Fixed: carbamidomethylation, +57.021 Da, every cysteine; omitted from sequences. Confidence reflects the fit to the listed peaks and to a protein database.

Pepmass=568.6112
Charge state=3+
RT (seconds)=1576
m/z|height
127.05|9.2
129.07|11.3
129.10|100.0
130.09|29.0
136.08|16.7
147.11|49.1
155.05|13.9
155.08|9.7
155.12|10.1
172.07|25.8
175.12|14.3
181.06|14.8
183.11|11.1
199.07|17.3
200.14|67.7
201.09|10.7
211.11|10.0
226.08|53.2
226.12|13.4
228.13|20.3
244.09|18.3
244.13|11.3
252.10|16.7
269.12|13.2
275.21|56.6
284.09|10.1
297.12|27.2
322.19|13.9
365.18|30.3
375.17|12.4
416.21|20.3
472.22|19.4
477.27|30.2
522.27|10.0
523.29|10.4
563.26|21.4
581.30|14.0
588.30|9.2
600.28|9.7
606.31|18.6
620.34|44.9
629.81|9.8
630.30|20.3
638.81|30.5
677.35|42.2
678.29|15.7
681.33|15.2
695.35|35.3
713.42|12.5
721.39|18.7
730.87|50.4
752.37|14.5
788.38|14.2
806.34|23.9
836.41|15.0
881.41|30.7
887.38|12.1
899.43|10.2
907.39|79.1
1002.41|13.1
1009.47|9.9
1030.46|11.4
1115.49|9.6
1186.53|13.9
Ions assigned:
129.10  y1-H2O
275.21  y2
226.08  b2-H2O
730.87  y13++
147.11  y1
677.35  y6
695.35  y12++
881.41  b8-H2O
638.81  y11++
477.27  y4
130.09  y1-NH3
297.12  b3-H2O
630.30  y11-NH3++
472.22  int DRAE
606.31  y5
244.09  b2
681.33  b6-H2O
752.37  b7-H2O
788.38  y7-NH3
581.30  y10++
244.13  int DK
201.09  int AE
899.43  b8
1009.47  b9-H2O
629.81  y11-H2O++
588.30  y5-H2O
Sequence: ENAIDRAEQAESDKK, probability 70%; ENALDRAEQAESDKK, probability 30%
Leucine and isoleucine cannot be told apart here.
Observed mass: 1702.812 Da
Looks chimeric with: NLTQDEMQR, 2+, precursor 567.76. Ions: y1 175.12, b2 228.13, y4 563.26, y5 678.29, y6 806.34, y7 907.39

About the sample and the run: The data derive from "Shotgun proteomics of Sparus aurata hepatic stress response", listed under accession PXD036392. organism=Sparus aurata. Protease for the digest: trypsin. The peptides were measured on Q Exactive.